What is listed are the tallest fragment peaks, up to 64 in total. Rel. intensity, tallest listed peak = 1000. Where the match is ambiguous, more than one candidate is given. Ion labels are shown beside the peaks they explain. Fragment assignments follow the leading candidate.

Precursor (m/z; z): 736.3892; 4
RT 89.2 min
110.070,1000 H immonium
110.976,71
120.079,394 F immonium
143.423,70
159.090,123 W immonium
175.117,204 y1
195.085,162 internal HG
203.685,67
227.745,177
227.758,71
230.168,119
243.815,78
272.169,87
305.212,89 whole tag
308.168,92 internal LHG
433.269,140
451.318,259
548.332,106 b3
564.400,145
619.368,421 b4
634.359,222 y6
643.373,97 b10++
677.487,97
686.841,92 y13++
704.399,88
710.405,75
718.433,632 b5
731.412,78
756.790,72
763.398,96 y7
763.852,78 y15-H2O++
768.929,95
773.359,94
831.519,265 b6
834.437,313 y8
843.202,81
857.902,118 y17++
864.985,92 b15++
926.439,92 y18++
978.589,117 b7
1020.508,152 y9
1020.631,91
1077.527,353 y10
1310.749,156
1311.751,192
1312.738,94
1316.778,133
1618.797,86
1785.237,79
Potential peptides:
1. [TMTpro]-ATAAVIFLHGLGDTGHGWAEAFAGIR 0.90
PTMs: a TMTpro tag on the N-terminus
Formula: C129[13C]7H205N35[15N]2O36
Calculated mass: 2941.5524 Da
Error: -8.4 ppm
Bond coverage: 16 of 25
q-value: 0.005
Protein match: Acyl-protein thioesterase 1 (LYPLA1, O75608)
Stretches of unproven order: A1-A3, L11-D13, T14-G15, A21-I25

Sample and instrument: This sample is of Homo sapiens origin. Sample details: material: cells. The digestion used trypsin. The peptide ions were fragmented by HCD.